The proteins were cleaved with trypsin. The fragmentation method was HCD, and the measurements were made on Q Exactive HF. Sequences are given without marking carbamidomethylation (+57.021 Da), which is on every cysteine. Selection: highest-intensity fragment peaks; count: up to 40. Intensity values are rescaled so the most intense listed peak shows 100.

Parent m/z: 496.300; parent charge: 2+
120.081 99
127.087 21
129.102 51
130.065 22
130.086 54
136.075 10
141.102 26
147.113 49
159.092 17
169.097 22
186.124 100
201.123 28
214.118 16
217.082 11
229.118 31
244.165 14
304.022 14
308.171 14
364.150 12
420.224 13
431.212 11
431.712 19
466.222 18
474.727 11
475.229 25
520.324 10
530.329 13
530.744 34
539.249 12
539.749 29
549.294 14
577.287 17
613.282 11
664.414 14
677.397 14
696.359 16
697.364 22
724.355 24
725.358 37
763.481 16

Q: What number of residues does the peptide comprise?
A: 9 residues long.

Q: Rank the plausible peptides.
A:
  VEVLGHLPK, very high

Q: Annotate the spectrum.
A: 129.102 = y1-H2O, 130.086 = y1-NH3, 147.113 = y1, 201.123 = a2, 229.118 = b2, 244.165 = y2, 308.171 = internal LGH, 664.414 = y6, 763.481 = y7

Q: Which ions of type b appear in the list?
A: b2.

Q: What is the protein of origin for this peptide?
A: KH domain-containing protein 3 (KHDC3L, Q587J8), residues 21 to 29.

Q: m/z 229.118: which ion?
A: The peak at m/z 229.118 is the ion b2, which here means the first 2 residues (VE), charge 1+.

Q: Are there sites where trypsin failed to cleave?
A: It has none.